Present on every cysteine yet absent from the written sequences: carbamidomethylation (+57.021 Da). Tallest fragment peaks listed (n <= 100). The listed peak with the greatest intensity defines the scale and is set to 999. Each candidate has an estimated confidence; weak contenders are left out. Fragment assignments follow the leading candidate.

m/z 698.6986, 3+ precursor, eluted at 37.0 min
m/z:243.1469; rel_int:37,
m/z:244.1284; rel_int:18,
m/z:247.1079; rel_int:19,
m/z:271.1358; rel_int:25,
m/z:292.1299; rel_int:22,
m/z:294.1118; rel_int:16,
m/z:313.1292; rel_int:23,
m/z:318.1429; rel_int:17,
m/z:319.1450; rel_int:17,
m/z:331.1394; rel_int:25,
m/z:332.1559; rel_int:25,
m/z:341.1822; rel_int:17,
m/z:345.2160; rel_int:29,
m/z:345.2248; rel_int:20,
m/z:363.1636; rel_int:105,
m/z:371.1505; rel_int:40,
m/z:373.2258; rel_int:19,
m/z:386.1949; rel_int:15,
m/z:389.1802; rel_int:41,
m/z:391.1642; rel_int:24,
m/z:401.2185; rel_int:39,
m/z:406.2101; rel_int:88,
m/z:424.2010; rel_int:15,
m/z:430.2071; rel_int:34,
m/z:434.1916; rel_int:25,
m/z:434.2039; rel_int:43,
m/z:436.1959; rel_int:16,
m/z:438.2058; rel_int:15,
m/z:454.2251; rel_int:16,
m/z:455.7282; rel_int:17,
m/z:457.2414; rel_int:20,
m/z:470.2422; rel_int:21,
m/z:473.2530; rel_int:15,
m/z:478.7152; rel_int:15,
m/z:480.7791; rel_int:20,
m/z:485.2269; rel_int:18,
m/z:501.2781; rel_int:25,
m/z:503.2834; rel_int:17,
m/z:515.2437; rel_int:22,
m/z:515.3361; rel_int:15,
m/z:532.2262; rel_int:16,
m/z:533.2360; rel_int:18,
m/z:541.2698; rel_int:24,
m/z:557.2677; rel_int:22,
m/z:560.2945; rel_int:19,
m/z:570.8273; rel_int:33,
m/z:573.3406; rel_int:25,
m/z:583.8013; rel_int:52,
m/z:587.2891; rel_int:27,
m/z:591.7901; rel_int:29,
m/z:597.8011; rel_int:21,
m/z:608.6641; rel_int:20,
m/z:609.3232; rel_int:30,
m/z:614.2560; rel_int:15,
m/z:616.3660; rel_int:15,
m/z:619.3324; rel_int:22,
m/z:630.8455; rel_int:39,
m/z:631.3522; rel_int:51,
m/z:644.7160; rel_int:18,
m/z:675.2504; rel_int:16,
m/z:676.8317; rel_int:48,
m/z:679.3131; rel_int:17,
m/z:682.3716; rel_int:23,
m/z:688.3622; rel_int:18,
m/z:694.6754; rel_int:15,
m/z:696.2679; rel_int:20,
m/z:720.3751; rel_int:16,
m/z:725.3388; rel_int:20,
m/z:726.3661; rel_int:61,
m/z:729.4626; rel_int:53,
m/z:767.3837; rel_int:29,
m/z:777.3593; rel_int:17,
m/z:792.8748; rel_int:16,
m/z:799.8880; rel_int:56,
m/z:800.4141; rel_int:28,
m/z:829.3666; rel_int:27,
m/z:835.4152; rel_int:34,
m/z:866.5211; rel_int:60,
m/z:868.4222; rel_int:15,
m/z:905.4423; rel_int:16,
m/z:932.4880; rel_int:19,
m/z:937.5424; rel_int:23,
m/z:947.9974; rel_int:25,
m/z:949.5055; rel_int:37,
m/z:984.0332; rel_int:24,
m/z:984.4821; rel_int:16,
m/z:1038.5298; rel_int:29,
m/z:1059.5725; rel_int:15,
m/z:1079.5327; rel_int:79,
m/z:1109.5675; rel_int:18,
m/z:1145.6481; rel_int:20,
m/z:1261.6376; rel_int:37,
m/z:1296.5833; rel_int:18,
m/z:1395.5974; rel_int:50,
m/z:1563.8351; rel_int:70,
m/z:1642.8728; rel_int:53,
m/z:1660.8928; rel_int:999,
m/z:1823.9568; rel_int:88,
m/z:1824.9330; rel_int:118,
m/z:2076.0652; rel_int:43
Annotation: a4 at 243.1469 | b4 at 271.1358 | int YPG at 318.1429 | y3 at 345.2248 | int AYPG at 389.1802 | int PGFV at 401.2185 | a5 at 406.2101 | b5 at 434.2039 | y5 at 515.3361 | y11++ at 573.3406 | y6 at 616.3660 | y12++ at 630.8455 | y12++ 13C at 631.3522 | y7 at 729.4626 | y8 at 866.5211 | y9 at 937.5424 | y18++ at 947.9974 | y11 at 1145.6481 | y15 at 1563.8351 | y16-H2O at 1642.8728 | y16 at 1660.8928 | y17 at 1823.9568
Candidate: GAAAYPGFVDAHAHLTGIGLR, probability 0.99
Mods: none
Mass error: -3.2 ppm
Explained intensity: 47%
Neutral mass: 2093.074 Da
Residues the ladder does not order: G1-A3, G7-V9, A11-H12, G17-I18, G19-R21

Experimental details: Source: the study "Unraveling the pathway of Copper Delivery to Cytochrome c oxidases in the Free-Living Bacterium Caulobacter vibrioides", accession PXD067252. The sample material stems from Caulobacter vibrioides NA1000. Experimental condition: strain: NA1000; material: whole cells. enzyme=trypsin. Run on timsTOF Pro.